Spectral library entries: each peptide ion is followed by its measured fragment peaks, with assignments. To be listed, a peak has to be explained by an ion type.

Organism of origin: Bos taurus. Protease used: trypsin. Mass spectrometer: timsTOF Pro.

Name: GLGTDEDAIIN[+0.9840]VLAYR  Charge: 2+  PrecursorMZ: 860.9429
338.180=0.13 "y2"
409.223=0.21 "y3"
522.304=0.32 "y4"
573.256=0.11 "b6"
621.374=0.18 "y5"
688.276=0.12 "b7"
736.405=0.50 "y6"
741.308=0.15 "b8-H2O"
759.311=0.15 "b8"
775.892=0.21 "y14++"
849.480=1.00 "y7"
851.931=0.40 "parent-H2O++"
872.398=0.29 "b9"
962.559=0.23 "y8"
985.482=0.20 "b10"
1277.678=0.14 "y11"
Confidence in the match: very high

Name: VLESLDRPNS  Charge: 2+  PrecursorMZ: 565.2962
213.163=0.03 "b2"
312.156=0.03 "internal LES-H2O"
316.151=0.02 "internal SLD"
317.148=0.06 "y3"
330.168=0.02 "internal LES"
342.206=0.09 "b3"
429.234=0.06 "b4"
459.221=0.04 "y8++"
473.247=0.13 "y4"
506.756=0.04 "y9-H2O++"
512.773=0.01 "b9++"
514.325=0.01 "a5"
515.764=0.08 "y9++"
524.308=0.05 "b5-H2O"
542.310=0.02 "b5"
556.288=0.08 "parent-H2O++"
588.273=0.34 "y5"
701.358=0.24 "y6"
771.370=0.02 "y7-NH3"
788.387=0.67 "y7"
813.448=0.06 "b7"
899.420=0.10 "y8-H2O"
917.432=1.00 "y8"
1030.516=0.09 "y9"
Confidence in the match: very high